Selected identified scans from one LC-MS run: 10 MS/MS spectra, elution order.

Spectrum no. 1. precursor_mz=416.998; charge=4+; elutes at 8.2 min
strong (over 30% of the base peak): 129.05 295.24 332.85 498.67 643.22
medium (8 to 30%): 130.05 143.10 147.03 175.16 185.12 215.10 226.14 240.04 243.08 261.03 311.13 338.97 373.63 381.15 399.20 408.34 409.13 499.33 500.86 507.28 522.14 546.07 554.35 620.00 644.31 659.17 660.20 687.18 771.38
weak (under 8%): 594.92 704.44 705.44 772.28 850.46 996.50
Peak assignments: 147.03 (y(1)); 546.07 (y(5)); 643.22 (y(6)); 771.38 (y(7)); 996.50 (y(9)); 498.67 (y(9)++); 332.85 (y(9)+++); 620.00 (y(11)++); 129.05 (y(1)-H2O); 554.35 (y(10)-H2O++); 240.04 (b(2)-NH3); 311.13 (b(3)-NH3); 409.13 (b(4)-H2O); 522.14 (b(5)-H2O); 399.20 (a(4)); 660.20 (b(12)++ or y(12)-H2O++); 644.31 (y(6) M+1); 772.28 (y(7) M+1)
Sequence: QQAVIEPKKPQATVK (99%)
Observed mass: 1663.963 Da

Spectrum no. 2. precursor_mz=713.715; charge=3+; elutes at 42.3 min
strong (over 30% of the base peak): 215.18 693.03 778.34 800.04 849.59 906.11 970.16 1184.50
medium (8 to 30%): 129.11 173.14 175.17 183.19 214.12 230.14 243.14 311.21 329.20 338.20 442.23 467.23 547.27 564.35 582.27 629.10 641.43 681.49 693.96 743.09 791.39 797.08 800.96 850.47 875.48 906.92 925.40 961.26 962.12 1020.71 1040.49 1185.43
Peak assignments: 175.17 (y(1)); 564.35 (y(9)++); 629.10 (y(10)++); 693.03 (y(11)++); 743.09 (y(12)++); 800.04 (y(13)++); 849.59 (y(14)++); 906.11 (y(15)++); 970.16 (y(16)++); 1020.71 (y(17)++); 329.20 (b(3)); 442.23 (b(4)); 183.19 (b(2)-H2O); 311.21 (b(3)-H2O); 173.14 (a(2))
Sequence: VTQLVNVEEHVEGFRQVR (99%)
Observed mass: 2138.123 Da

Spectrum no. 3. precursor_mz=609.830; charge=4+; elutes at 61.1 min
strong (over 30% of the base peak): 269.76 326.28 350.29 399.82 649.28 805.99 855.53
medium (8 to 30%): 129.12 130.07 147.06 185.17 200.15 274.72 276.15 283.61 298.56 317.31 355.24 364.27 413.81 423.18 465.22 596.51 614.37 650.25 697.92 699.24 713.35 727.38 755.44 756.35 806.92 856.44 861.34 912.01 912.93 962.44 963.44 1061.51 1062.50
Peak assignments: 147.06 (y(1)); 276.15 (y(2)); 423.18 (y(3)); 649.28 (y(5)); 697.92 (y(11)++); 755.44 (y(12)++); 805.99 (y(13)++); 855.53 (y(14)++); 912.01 (y(15)++); 614.37 (b(5)); 727.38 (b(6)); 465.22 (b(4)-H2O); 129.12 (a(1)); 364.27 (b(6)++ or b(3)-H2O); 650.25 (y(5) M+1)
Sequence: RKPTMLVTDLTLRFDPEFEK (90%)
Observed mass: 2435.291 Da

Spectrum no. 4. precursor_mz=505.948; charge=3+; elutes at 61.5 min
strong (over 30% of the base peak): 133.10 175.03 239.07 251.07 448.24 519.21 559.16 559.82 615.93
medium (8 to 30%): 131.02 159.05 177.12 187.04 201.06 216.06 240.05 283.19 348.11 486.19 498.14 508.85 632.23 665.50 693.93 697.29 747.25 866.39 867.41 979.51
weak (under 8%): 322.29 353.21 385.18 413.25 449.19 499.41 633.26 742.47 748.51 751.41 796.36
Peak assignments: 175.03 (y(1)); 448.24 (y(3)); 519.21 (y(4)); 632.23 (y(5)); 747.25 (y(6)); 508.85 (y(8)++); 559.16 (y(9)++); 615.93 (y(10)++); 665.50 (y(11)++); 693.93 (y(12)++); 187.04 (b(2)); 385.18 (b(7)++); 499.41 (b(9)++); 751.41 (b(7)-H2O); 866.39 (b(8)-H2O); 979.51 (b(9)-H2O); 159.05 (imm(W)); 449.19 (y(3) M+1); 633.26 (y(5) M+1); 867.41 (b(8)-H2O M+1)
Sequence: EGVLTRIDLAWSR (99%)
Observed mass: 1514.822 Da

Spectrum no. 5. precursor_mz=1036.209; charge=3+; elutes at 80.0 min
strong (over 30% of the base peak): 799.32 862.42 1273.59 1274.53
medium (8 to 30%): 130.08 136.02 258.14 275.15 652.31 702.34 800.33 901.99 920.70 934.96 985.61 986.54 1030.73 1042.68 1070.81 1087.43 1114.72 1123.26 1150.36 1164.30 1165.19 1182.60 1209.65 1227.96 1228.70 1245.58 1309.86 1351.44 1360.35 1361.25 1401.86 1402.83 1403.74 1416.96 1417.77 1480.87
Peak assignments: 275.15 (y(2)); 652.31 (y(5)); 1123.26 (y(19)++); 862.42 (b(7)); 901.99 (b(14)++); 1042.68 (b(17)++); 1114.72 (b(19)++); 1164.30 (b(20)++); 1227.96 (b(21)++); 1360.35 (b(23)++); 1416.96 (b(24)++); 1480.87 (b(25)++); 130.08 (y(1)-NH3); 258.14 (y(2)-NH3); 1351.44 (b(23)-H2O++); 1309.86 (b(22)++ or y(22)-H2O++); 136.02 (imm(Y))
Sequence: SLNRIYDQMLRPEWPALGSVQYTIQK (90%)
Observed mass: 3105.605 Da

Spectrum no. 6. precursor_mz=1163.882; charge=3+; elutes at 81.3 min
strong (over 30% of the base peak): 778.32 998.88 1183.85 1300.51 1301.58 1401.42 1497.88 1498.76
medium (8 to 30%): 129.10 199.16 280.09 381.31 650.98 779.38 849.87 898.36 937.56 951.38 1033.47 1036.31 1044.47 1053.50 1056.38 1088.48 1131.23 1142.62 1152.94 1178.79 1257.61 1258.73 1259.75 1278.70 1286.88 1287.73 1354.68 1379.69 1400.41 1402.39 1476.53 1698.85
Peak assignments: 898.36 (y(8)); 1056.38 (y(10)); 1300.51 (y(12)); 650.98 (y(12)++); 1401.42 (y(13)); 1698.85 (y(16)); 849.87 (y(16)++); 951.38 (b(9)); 1379.69 (b(13)); 129.10 (y(1)-H2O); 1287.73 (b(25)-H2O++); 1301.58 (y(12) M+1); 1402.39 (y(13) M+1)
Sequence: TTTTASM[Oxidation]QINLNSSDPLPTVTPFSASNADSYNK (90%)
Observed mass: 3488.624 Da

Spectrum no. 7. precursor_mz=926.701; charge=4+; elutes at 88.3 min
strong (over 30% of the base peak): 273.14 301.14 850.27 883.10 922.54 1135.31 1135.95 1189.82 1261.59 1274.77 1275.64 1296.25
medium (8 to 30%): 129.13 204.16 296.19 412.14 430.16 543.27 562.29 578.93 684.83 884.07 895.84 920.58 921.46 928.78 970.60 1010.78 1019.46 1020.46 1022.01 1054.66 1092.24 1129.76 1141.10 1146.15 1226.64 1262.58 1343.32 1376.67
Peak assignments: 204.16 (y(2)); 562.29 (y(6)); 883.10 (y(17)++); 1274.77 (y(24)++); 850.27 (y(24)+++); 1343.32 (y(25)++); 895.84 (y(25)+++); 1054.66 (y(29)+++); 1092.24 (y(30)+++); 1135.31 (y(31)+++); 1189.82 (y(32)+++); 301.14 (b(2)); 430.16 (b(3)); 543.27 (b(4)); 920.58 (b(7)); 1019.46 (b(8)); 578.93 (b(9)++); 684.83 (b(11)++); 970.60 (b(16)++); 129.13 (y(1)-H2O); 412.14 (b(3)-H2O); 273.14 (a(2)); 1010.78 (b(26)+++ or b(17)-NH3++); 922.54 (p-H2O++++); 1020.46 (b(8) M+1)
Sequence: HYEIVFMVHPDQSEQVPGMIERYTAAITGAEGK (90%)
Observed mass: 3702.775 Da

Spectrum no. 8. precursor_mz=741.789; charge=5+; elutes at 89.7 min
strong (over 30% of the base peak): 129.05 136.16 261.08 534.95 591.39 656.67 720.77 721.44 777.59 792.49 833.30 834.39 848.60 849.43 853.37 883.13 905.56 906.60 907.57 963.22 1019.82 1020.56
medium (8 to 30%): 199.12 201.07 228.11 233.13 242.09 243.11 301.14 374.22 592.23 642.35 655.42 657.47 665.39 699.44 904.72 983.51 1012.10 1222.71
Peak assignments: 721.44 (y(6)); 699.44 (y(12)++); 906.60 (y(16)++); 963.22 (y(17)++); 1019.82 (y(18)++); 534.95 (b(10)++); 591.39 (b(11)++); 720.77 (b(13)++); 777.59 (b(14)++); 834.39 (b(15)++); 129.05 (y(1)-H2O); 201.07 (y(2)-NH3); 199.12 (b(2)-NH3); 301.14 (a(3)); 642.35 (y(17)+++ or y(11)++)
Sequence: KSLIAGHMTEIMQLLNLDLADDSLMETPHRIAK (90%)
Observed mass: 3703.909 Da

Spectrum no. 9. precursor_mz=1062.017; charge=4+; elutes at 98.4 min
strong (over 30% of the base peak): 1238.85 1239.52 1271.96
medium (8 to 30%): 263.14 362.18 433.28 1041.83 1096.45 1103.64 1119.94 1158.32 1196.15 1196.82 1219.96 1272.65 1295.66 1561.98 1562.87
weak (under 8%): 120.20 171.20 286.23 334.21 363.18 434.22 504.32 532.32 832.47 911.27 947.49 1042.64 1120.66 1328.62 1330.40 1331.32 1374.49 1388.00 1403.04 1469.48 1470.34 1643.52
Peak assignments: 832.47 (y(7)); 947.49 (y(8)); 1103.64 (y(10)); 911.27 (y(16)++); 1330.40 (y(23)++); 1388.00 (y(24)++); 1469.48 (y(25)++); 1561.98 (y(27)++); 1041.83 (y(27)+++); 1643.52 (y(28)++); 1119.94 (y(29)+++); 1158.32 (y(30)+++); 1196.15 (y(31)+++); 1238.85 (y(33)+++); 1271.96 (y(34)+++); 1328.62 (y(36)+++); 263.14 (b(2)); 362.18 (b(3)); 433.28 (b(4)); 532.32 (b(5)); 334.21 (a(3)); 504.32 (a(5)); 434.22 (b(4) M+1)
Sequence: FDVAVGANDAYGQYDENLVQRVPKDVFMGVDELQVGMR (90%)
Observed mass: 4244.039 Da

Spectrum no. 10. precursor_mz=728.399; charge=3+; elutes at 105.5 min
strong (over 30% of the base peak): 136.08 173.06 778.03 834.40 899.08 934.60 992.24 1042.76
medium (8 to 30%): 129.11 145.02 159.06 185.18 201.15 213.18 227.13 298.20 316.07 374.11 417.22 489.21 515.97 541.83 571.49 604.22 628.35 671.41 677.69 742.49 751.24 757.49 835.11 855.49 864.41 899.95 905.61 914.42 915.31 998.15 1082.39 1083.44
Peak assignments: 571.49 (y(5)); 628.35 (y(6)); 742.49 (y(13)++); 778.03 (y(14)++); 834.40 (y(15)++); 899.08 (y(16)++); 934.60 (y(17)++); 992.24 (y(18)++); 1042.76 (y(19)++); 201.15 (b(2)); 316.07 (b(3)); 298.20 (b(3)-H2O); 173.06 (a(2)); 159.06 (imm(W))
Sequence: VTDAEIAEVLARWTGIPVSR (99%)
Observed mass: 2182.175 Da

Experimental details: Proteins were cut into peptides with trypsin. Setup: Orbitrap Fusion, HCD. Fragment m/z values are accurate only to about 0.5.